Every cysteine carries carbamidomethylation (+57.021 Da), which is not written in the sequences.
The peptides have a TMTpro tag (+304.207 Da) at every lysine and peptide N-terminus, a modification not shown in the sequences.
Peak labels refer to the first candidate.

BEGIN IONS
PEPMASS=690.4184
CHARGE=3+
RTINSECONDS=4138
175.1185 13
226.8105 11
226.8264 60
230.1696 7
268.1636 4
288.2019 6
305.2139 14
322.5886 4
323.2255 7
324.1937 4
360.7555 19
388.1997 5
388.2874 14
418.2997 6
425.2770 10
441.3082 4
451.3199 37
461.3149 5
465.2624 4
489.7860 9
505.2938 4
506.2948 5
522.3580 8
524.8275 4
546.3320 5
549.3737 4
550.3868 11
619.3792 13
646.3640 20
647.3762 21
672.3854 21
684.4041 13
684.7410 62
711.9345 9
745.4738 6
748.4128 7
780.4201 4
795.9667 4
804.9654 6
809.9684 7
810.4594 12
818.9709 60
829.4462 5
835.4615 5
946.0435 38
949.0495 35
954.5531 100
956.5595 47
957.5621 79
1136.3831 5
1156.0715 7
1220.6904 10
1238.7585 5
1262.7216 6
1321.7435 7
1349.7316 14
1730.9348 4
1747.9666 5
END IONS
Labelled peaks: precursor-NH3+++ = 684.7410 | y1 = 451.3199 | b3 = 647.3762 | y3++ = 360.7555 | whole tag = 305.2139 | b9 = 1349.7316 | precursor-H2O+++ = 684.4041 | a3 = 619.3792 | y4++ = 425.2770 | b8 = 1220.6904 | b6++ = 489.7860 | y9++ = 711.9345 | b11++ = 809.9684 | a9 = 1321.7435 | y11++ = 804.9654 | y7 = 1238.7585 | b1 = 461.3149 | b7++ = 546.3320 | b3++ = 324.1937 | y11-H2O++ = 795.9667
Best hit: RADAIFIEELRK
Reliability: 99%
Modified residues: only the fixed ones
Chemical formula: C81[13C]14H159N21[15N]4O25
Matched intensity: 30%
Cleavages seen: 8 of 11
Residues the ladder does not order: A2-D3, A4-I5, L10-R11

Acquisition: The enzyme used for digestion was trypsin. Mass spectrometer: Orbitrap Fusion Lumos.